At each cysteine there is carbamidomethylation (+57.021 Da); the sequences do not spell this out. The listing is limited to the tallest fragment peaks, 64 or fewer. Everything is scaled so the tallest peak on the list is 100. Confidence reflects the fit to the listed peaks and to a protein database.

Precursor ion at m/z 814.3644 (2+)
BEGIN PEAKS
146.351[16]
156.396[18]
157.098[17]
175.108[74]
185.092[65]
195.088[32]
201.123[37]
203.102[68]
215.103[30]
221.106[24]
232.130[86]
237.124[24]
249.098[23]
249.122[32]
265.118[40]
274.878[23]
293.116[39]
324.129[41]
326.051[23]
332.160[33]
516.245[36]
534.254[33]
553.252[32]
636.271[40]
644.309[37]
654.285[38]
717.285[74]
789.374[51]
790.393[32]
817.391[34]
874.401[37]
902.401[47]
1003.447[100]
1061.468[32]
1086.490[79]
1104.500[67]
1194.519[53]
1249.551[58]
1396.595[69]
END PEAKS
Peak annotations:
  232.130 y2
  203.102 b2
  817.391 b7
  874.401 b8
  1003.447 b9
  1104.500 b10
  1396.595 b12
  215.103 y2-NH3
  185.092 b2-H2O
  332.160 b3-H2O
  534.254 b5-H2O
  1086.490 b10-H2O
  1249.551 b11-H2O
  175.108 a2
  195.088 internal HG
  237.124 internal TY-CO
  249.122 internal TF
  265.118 internal TY
  293.116 internal YE
  324.129 internal HGE
Call: TTFTTQHGETYEVN [0.90]
Molecular formula: C70H102N18O27
Calculated mass: 1626.7162 Da
Error: -1.2 ppm
From protein: Lysine--tRNA ligase (MMYC01_200066, A0A150ASN7)
Location: 388-401
Protein's organism: Madurella mycetomatis
Precursor neutral mass: 1626.714 Da
Specificity: one end was not made by the enzyme
Order not shown by the fragments: F3-H7, Y11-E12, V13-N14

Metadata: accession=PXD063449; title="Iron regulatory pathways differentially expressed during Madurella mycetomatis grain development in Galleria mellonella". Sample organism: Madurella mycetomatis. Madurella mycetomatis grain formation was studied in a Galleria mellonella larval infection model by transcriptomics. Mycelia grown 7 days in iron-deplete medium, ground in liquid nitrogen, SDS lysis, FASP tryptic digest; 250 ng peptides on Dionex RSLCnano with Q Exactive, 2 h 13 min gradient, Top15 DDA; Proteome Discoverer search. The sample: strain: MM55; material: mycelia; treatment: iron limitation; time: 7 days; medium: iron-deplete yeast nitrogen base with glucose and glutamine, pH 6.5; extract: SDS lysate, FASP tryptic digest. Proteins were subjected to digestion with trypsin. Fragment spectra were generated by HCD and measured on Q Exactive.